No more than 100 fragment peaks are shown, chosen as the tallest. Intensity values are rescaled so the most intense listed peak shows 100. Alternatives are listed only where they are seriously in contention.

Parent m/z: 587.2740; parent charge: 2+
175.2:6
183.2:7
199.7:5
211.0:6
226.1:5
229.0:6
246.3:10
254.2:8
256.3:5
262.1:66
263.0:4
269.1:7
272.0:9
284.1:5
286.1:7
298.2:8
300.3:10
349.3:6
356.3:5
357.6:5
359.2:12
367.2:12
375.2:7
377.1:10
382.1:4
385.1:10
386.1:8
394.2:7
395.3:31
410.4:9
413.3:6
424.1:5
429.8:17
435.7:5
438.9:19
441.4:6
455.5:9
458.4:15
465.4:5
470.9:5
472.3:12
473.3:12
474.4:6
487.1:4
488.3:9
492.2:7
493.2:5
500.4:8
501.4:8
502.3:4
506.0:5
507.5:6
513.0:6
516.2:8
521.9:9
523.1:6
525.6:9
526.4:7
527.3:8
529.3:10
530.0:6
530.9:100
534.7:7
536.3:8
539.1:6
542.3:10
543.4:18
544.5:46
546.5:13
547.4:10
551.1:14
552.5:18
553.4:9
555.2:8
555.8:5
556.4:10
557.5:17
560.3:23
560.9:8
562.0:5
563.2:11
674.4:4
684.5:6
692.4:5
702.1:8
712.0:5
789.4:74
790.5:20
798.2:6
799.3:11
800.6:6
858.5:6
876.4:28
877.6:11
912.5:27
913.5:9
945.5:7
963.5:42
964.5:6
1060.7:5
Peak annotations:
175.2,y1 +R
262.1,y2 +S
377.1,y3 +D
492.2,y4 +D
563.2,y5 +A
692.4,y6 +E
789.4,y7 +P
395.3,y7++
876.4,y8 +S
438.9,y8++
963.5,y9 +S
530.9,y10++ +P
298.2,b3 +LPS
385.1,b4 +S
912.5,b9
359.2,y3-H2O
674.4,y6-H2O
858.5,y8-H2O
945.5,y9-H2O
367.2,b4-H2O
183.2,a2
790.5,y7 isotope
877.6,y8 isotope
913.5,b9 isotope
964.5,y9 isotope
Proposed peptides:
- LPSSPEADDSR, 0.99
PTMs: none; Chemical formula: C47H76N14O21; Calculated mass: 1172.5309 Da; Bonds covered: 10 of 10

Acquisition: The study's record names Triticum aestivum and [Pennisetum] glaucum subsp. monodii. Sample details: extract: total protein, SDS-PAGE pre-fractionated, in-gel tryptic digest. enzyme=trypsin. Setup: LTQ Orbitrap Elite, CID. Expect fragment mass errors of up to 0.5 m/z.